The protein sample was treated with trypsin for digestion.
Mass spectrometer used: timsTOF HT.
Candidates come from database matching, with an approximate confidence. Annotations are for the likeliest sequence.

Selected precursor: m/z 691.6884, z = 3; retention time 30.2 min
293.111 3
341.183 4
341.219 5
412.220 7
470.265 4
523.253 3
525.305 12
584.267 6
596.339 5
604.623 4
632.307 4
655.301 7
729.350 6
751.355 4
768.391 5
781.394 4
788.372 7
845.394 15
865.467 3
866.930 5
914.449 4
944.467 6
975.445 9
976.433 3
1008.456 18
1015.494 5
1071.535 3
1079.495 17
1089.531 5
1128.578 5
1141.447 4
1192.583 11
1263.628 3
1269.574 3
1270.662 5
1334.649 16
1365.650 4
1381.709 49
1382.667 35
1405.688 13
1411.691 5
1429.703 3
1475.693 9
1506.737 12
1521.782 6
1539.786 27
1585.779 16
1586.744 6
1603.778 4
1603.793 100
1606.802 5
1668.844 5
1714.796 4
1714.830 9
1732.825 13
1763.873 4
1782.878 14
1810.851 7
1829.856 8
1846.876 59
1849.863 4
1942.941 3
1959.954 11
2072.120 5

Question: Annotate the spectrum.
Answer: 341.183 is int. PTAA | 341.219 is b3 | 412.220 is int. PTAAA | 470.265 is b4 | 525.305 is int. PTAAAL | 632.307 is y11^2+ | 781.394 is y7-64 | 788.372 is y6 | 845.394 is y7 | 866.930 is y16^2+ | 1008.456 is y8 | 1015.494 is y9-64 | 1079.495 is y9 | 1128.578 is y10-64 | 1192.583 is y10 | 1263.628 is y11 | 1270.662 is y12-64 | 1334.649 is y12 | 1405.688 is y13 | 1506.737 is y14 | 1539.786 is y15-64 | 1585.779 is y15-18 | 1586.744 is y15-17 | 1603.793 is y15 | 1668.844 is y16-64 | 1714.830 is y16-18 | 1732.825 is y16 | 1782.878 is y17-64 | 1829.856 is y17-17 | 1846.876 is y17 | 1942.941 is y18-17 | 1959.954 is y18

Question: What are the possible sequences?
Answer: IINEPTAAALAYGM[+15.9949]DKNHK - confident, 99%

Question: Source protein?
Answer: Chaperone protein DnaK (dnaK, A0A3M7LBM4), residues 166 to 184.

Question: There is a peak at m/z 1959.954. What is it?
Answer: The ion observed at m/z 1959.954 is y18. It represents the last 18 residues (INEPTAAALAYGMDKNHK), charge 1+.

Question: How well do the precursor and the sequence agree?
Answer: Theory gives m/z 691.6860; the error is then +3.5 ppm.

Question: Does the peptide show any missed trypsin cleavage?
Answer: 1, located after K16.